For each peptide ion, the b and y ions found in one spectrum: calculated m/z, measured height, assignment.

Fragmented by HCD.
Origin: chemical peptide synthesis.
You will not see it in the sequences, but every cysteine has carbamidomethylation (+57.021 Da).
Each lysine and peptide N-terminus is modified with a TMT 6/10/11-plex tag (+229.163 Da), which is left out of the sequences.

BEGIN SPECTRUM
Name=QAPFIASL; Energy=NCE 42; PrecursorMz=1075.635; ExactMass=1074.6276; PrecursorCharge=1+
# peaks
219.1339, 30 = y2
358.2288, 1000 = b1
429.2659, 430 = b2
526.3187, 80 = b3
673.3871, 110 = b4
786.4711, 20 = b5
END SPECTRUM

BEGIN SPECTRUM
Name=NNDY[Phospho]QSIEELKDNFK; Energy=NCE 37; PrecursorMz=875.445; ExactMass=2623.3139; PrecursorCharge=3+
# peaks
344.2131, 420 = b1
376.2757, 690 = y1
458.2561, 220 = b2
523.3442, 230 = y2
555.3396, 270 = y5++
573.2830, 1000 = b3
611.8817, 450 = y6++
637.3871, 980 = y3
676.4030, 370 = y7++
740.9242, 310 = y8++
752.4140, 440 = y4
797.4662, 100 = y9++
816.3127, 160 = b4
840.9822, 240 = y10++
905.0115, 60 = y11++
936.9609, 140 = b11++
944.3712, 150 = b5
994.4744, 200 = b12++
1026.5264, 160 = y12++
1031.4033, 140 = b6
1051.4958, 80 = b13++
1084.0399, 100 = y13++
1109.6719, 90 = y5
1125.0300, 50 = b14++
1141.0613, 110 = y14++
1144.4873, 70 = b7
1222.7560, 60 = y6
1273.5299, 190 = b8
1351.7986, 60 = y7
1402.5725, 120 = b9
1480.8412, 70 = y8
END SPECTRUM

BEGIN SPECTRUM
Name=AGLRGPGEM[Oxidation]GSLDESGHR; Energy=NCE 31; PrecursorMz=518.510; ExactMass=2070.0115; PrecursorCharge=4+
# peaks
156.5926, 20 = y2++
175.1190, 190 = y1
185.1033, 30 = y3++
228.6193, 120 = y4++
293.1406, 60 = y5++
301.2073, 20 = b1
312.1779, 60 = y2
314.2106, 40 = b4++
342.7213, 30 = b5++
350.6541, 160 = y6++
369.1993, 300 = y3
407.1961, 80 = y7++
419.7585, 80 = b7++
450.7121, 20 = y8++
456.2314, 610 = y4
479.2229, 20 = y9++
484.2798, 490 = b8++
557.7975, 280 = b9++
585.2739, 410 = y5
586.3082, 490 = b10++
629.8242, 1000 = b11++
686.3662, 300 = b12++
700.3009, 840 = y6
743.8797, 490 = b13++
808.4010, 140 = b14++
813.3849, 250 = y7
851.9170, 20 = b15++
900.4170, 30 = y8
957.4385, 50 = y9
END SPECTRUM

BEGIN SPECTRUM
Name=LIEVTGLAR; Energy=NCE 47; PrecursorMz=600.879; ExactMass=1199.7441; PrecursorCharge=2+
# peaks
175.1190, 850 = y1
246.1561, 110 = y2
343.2543, 660 = b1
359.2401, 40 = y3
416.2616, 130 = y4
456.3383, 380 = b2
517.3093, 100 = y5
585.3809, 1000 = b3
616.3777, 240 = y6
684.4493, 240 = b4
745.4203, 120 = y7
785.4970, 150 = b5
842.5185, 270 = b6
858.5043, 160 = y8
955.6025, 20 = b7
END SPECTRUM

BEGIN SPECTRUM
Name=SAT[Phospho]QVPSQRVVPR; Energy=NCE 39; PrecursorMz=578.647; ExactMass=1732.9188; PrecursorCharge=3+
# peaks
175.1190, 630 = y1
272.1717, 390 = y2
313.7085, 30 = y5++
317.2022, 280 = b1
371.2401, 150 = y3
377.7378, 90 = y6++
388.2393, 170 = b2
421.2538, 30 = y7++
469.7802, 1000 = y8++
519.3143, 230 = y9++
583.3436, 360 = y10++
796.3804, 60 = b5
938.5530, 160 = y8
END SPECTRUM

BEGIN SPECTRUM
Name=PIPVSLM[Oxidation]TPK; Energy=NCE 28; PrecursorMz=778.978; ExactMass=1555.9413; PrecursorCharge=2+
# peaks
327.2230, 10 = b1
376.2757, 30 = y1
440.3070, 1000 = b2
473.3285, 320 = y2
559.3281, 50 = y8++
574.3762, 80 = y3
636.4282, 110 = b4
721.4116, 60 = y4
723.4603, 50 = b5
834.4957, 30 = y5
836.5443, 50 = b6
921.5276, 70 = y6
983.5797, 30 = b7
1084.6274, 60 = b8
1117.6488, 300 = y8
1230.7329, 10 = y9
END SPECTRUM